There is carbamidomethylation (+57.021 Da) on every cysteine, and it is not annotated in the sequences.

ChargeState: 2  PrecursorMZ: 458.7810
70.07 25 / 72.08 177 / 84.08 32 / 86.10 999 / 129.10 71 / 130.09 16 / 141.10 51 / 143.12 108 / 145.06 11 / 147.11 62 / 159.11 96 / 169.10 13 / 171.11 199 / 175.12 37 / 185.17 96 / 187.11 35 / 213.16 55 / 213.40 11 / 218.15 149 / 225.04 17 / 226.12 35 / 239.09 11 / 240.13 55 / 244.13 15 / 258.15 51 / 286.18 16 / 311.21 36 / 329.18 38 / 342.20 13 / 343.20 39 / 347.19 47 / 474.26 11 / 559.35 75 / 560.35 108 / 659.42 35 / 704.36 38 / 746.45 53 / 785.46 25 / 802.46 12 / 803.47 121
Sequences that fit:
1. LGSVVIEAK picked at isotope +1 - 90%
2. LGSLAKATR - 5%
Chemical formula: C41H74N10O13; Calculated monoisotopic mass: 914.5437 Da; Neutral mass: 915.547 Da (M+1 peak); Stretches of unproven order: V5-I6
Ion assignments for the leading candidate: y1+ = 147.11; y2+ = 218.15; y3+ = 347.19; y5+ = 559.35; y8+ = 802.46; b2+ = 171.11; b3+ = 258.15; y1-H2O+ = 129.10; y1-NH3+ = 130.09; y3-H2O+ = 329.18; b3-H2O+ = 240.13; a2+ = 143.12; int GS = 145.06; int SV-CO = 159.11; int SV-H2O = 169.10; int VI-CO = 185.17; int SV = 187.11; int VI = 213.16; int GSV-H2O = 226.12; int GSV = 244.13; int SVV = 286.18; int VIE = 342.20; int GSVV = 343.20; Imm-V = 72.08; Imm-K-NH3 = 84.08; Imm-L/I = 86.10; y5+ M+1 = 560.35

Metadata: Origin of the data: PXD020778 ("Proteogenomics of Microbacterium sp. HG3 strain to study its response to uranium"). The sample material stems from Microbacterium sp. Conditions of this sample: strain: HG3. Proteolysis was carried out with trypsin. Spectra were acquired on Q Exactive HF.